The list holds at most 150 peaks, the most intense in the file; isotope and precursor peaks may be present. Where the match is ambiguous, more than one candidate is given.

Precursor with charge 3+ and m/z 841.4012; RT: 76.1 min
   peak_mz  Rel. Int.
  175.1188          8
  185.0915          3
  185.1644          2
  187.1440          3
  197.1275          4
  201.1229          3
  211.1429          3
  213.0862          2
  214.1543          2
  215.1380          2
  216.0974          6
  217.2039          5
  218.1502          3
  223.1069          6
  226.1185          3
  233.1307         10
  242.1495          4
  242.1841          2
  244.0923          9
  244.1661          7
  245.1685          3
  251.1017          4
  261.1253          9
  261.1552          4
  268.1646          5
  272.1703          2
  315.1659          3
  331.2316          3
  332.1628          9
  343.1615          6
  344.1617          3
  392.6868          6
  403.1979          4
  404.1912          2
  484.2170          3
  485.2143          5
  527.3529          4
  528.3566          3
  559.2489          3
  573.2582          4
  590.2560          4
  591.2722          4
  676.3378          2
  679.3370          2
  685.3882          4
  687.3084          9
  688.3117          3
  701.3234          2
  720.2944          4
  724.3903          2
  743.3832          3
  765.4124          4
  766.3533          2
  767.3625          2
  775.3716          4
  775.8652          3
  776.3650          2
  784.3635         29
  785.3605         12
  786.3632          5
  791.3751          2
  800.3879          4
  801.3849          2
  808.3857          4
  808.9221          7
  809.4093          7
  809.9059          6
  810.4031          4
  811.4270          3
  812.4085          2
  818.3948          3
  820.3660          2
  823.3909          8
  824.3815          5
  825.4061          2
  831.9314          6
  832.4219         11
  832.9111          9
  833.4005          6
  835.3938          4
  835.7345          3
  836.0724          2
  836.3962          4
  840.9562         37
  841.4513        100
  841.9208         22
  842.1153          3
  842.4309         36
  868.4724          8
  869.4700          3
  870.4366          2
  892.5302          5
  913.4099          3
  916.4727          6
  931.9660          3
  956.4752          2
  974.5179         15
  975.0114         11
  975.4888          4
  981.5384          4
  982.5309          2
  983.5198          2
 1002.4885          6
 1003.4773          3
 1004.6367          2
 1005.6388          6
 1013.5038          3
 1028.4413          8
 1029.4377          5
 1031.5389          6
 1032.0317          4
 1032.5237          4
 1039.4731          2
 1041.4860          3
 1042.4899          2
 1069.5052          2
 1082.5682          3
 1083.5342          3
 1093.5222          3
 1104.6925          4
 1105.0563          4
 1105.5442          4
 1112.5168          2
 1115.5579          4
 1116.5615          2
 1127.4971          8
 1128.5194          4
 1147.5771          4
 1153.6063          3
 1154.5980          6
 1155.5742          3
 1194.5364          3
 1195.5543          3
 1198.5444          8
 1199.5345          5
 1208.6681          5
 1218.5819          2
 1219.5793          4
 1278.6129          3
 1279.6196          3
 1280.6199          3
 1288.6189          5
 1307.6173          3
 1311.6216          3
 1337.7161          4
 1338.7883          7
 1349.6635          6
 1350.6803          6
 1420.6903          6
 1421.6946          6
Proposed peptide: SYSASIQAFQQIAVDEPPPEGC(+57.02)K
Estimated confidence: probable
Other contenders: none
PTMs: carbamidomethylation on C22 | Theoretical neutral mass: 2521.1795 Da | Source protein: UDP-glucose:glycoprotein glucosyltransferase 1 (Uggt1, Q6P5E4) | Protein's organism: Mus musculus | Residues whose order the peaks leave open: S1-Y2, S3-A8, F9-Q11, P19-K23
Peak identities: 784.3635 y7 | 785.3605 y7 isotope | 687.3084 y6 | 1028.4413 y9 | 1127.4971 y10 | 1198.5444 y11 | 1421.6946 y13-H2O | 223.1069 a2 | 392.6868 y7^2 | 1029.4377 y9 isotope | 786.3632 y7 2nd isotope | 835.3938 precursor-H2O^3 | 590.2560 y5 | 775.3716 y14-H2O^2 | 251.1017 b2 | 808.3857 b8 | 591.2722 b6-H2O | 835.7345 precursor-H2O^3 isotope | 1307.6173 b12-NH3 | 1194.5364 b11-NH3 | 688.3117 y6 isotope | 913.4099 y8 | 1311.6216 y12 | 766.3533 y7-H2O | 404.1912 FQQ internal | 767.3625 y7-H2O isotope | 836.0724 precursor-H2O^3 2nd isotope

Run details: The sample was prepared from Mus musculus. Sample conditions: strain: C57BL/6; material: jejunum enterocytes. Protease used: trypsin. Method used for fragmentation: HCD.